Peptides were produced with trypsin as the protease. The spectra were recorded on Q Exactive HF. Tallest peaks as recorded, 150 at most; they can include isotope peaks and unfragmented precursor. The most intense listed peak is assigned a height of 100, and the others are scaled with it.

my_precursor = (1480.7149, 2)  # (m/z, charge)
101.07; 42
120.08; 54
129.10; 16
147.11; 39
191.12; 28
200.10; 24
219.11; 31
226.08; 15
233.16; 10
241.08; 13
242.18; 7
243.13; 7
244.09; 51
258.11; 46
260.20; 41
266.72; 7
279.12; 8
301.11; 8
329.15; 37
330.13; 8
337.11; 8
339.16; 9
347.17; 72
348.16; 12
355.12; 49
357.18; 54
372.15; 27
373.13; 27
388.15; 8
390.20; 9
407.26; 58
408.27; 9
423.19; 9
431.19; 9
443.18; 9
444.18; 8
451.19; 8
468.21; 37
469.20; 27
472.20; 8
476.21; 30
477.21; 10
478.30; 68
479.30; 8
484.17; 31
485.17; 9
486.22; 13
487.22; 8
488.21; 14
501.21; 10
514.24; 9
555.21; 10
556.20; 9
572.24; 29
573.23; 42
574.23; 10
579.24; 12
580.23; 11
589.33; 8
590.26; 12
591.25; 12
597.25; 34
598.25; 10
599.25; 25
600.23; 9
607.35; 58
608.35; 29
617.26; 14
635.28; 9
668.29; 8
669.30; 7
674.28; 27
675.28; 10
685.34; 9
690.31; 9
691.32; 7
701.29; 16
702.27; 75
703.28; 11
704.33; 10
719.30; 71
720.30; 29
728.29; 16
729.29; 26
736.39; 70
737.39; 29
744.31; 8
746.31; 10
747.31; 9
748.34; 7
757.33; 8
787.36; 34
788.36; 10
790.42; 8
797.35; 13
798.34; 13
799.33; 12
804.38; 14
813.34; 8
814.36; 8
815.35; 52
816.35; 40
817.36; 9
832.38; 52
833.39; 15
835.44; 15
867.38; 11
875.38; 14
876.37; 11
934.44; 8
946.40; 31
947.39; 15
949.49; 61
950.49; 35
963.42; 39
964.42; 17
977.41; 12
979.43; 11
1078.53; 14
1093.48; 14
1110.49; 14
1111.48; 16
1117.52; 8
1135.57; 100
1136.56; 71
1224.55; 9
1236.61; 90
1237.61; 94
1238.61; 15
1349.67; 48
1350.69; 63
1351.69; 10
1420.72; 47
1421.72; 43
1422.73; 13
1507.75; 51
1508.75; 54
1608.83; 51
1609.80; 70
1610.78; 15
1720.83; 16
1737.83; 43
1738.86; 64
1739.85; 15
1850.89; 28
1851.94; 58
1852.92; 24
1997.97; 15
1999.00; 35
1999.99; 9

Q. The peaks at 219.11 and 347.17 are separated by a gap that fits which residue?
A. A residue mass of 128.06, that of glutamine (Q), matches the observed gap of 128.06.

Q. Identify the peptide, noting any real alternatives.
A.
1) FAQENELMFLETSALTGENVEEAFLK (0.99)

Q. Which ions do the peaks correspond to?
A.
- immonium Q, 101.07
- immonium F, 120.08
- y1-H2O, 129.10
- y1, 147.11
- a2, 191.12
- internal-AQ, 200.10
- b2, 219.11
- internal-EN-H2O, 226.08
- y2-H2O, 242.18
- internal-EN, 244.09
- internal-QE, 258.11
- y2, 260.20
- internal-GEN, 301.11
- internal-AQE, 329.15
- internal-EEA, 330.13
- internal-NEL-H2O, 339.16
- b3, 347.17
- internal-ENE-H2O, 355.12
- internal-NEL, 357.18
- internal-QEN, 372.15
- internal-ENE, 373.13
- internal-FLE, 390.20
- y3, 407.26
- y3 isotope, 408.27
- internal-AQEN, 443.18
- internal-ENVE, 472.20
- b4, 476.21
- b4 isotope, 477.21
- y4, 478.30
- y4 isotope, 479.30
- internal-ENEL, 486.22
- internal-ENEL isotope, 487.22
- internal-NELM, 488.21
- b5-H2O, 572.24
- b5-NH3, 573.23
- b5-NH3 isotope, 574.23
- y5-H2O, 589.33
- b5, 590.26
- y5, 607.35
- b6-H2O, 701.29
- b6-NH3, 702.27
- b6-NH3 isotope, 703.28
- b6, 719.30
- b6 isotope, 720.30
- y6, 736.39
- y6 isotope, 737.39
- b7-H2O, 814.36
- b7-NH3, 815.35
- b7-NH3 isotope, 816.35
- b7-NH3 2nd isotope, 817.36
- b7, 832.38
- b7 isotope, 833.39
- y7, 835.44
- b8-NH3, 946.40
- y8, 949.49
- y8 isotope, 950.49
- b8, 963.42
- b8 isotope, 964.42
- y9, 1078.53
- b9-NH3, 1093.48
- b9, 1110.49
- y10, 1135.57
- y10 isotope, 1136.56
- y11, 1236.61
- y11 isotope, 1237.61
- y11 2nd isotope, 1238.61
- y12, 1349.67
- y12 isotope, 1350.69
- y12 2nd isotope, 1351.69
- y13, 1420.72
- y13 isotope, 1421.72
- y13 2nd isotope, 1422.73
- y14, 1507.75
- y14 isotope, 1508.75
- y15, 1608.83
- y16-NH3, 1720.83
- y16, 1737.83
- y18, 1997.97

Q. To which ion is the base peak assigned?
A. The peak at m/z 1135.57 belongs to y10, i.e. the last 10 residues (GENVEEAFLK), charge 1+.